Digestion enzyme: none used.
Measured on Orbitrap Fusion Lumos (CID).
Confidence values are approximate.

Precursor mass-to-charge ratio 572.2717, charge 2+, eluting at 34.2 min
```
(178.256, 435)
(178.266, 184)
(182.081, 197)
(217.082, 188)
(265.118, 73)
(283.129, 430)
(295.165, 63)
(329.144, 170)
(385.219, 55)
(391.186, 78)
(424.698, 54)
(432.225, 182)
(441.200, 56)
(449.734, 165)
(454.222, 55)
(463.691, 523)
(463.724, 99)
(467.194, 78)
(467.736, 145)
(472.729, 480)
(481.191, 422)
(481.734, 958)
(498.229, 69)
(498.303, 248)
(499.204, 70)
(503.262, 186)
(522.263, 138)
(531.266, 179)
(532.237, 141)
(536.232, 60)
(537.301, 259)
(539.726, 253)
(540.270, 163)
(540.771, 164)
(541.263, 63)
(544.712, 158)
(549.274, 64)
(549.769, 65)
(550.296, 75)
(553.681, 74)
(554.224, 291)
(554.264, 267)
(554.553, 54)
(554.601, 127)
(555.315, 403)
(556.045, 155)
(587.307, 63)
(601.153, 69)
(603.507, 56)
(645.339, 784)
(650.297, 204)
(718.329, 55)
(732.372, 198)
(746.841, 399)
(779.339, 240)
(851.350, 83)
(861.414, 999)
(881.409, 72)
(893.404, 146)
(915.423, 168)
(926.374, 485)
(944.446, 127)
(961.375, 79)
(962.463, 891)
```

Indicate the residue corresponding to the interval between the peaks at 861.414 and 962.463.
Difference 101.049, in line with threonine (T) (residue mass 101.048).

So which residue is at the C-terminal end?
Tyrosine, i.e. Y.

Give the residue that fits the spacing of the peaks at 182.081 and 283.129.
The gap equals 101.048 and corresponds to threonine (T), which has a residue mass of 101.048.

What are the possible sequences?
1) VERIM[Oxidation]SETY: 0.99

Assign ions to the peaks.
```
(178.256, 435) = ?
(178.266, 184) = ?
(182.081, 197) = y1
(217.082, 188) = int SE
(265.118, 73) = y2-H2O
(283.129, 430) = y2
(295.165, 63) = ?
(329.144, 170) = ?
(385.219, 55) = b3
(391.186, 78) = ?
(424.698, 54) = ?
(432.225, 182) = ?
(441.200, 56) = ?
(449.734, 165) = ?
(454.222, 55) = ?
(463.691, 523) = ?
(463.724, 99) = ?
(467.194, 78) = ?
(467.736, 145) = ?
(472.729, 480) = b8-H2O^2
(481.191, 422) = y4-H2O
(481.734, 958) = b8^2
(498.229, 69) = ?
(498.303, 248) = b4
(499.204, 70) = y4
(503.262, 186) = ?
(522.263, 138) = ?
(531.266, 179) = ?
(532.237, 141) = ?
(536.232, 60) = ?
(537.301, 259) = ?
(539.726, 253) = ?
(540.270, 163) = precursor-CH4SO^2
(540.771, 164) = precursor-CH4SO^2 isotope
(541.263, 63) = ?
(544.712, 158) = ?
(549.274, 64) = ?
(549.769, 65) = ?
(550.296, 75) = ?
(553.681, 74) = ?
(554.224, 291) = ?
(554.264, 267) = ?
(554.553, 54) = ?
(554.601, 127) = ?
(555.315, 403) = ?
(556.045, 155) = ?
(587.307, 63) = ?
(601.153, 69) = ?
(603.507, 56) = ?
(645.339, 784) = b5
(650.297, 204) = ?
(718.329, 55) = ?
(732.372, 198) = b6
(746.841, 399) = ?
(779.339, 240) = ?
(851.350, 83) = ?
(861.414, 999) = b7
(881.409, 72) = ?
(893.404, 146) = ?
(915.423, 168) = y7
(926.374, 485) = ?
(944.446, 127) = b8-H2O
(961.375, 79) = ?
(962.463, 891) = b8
```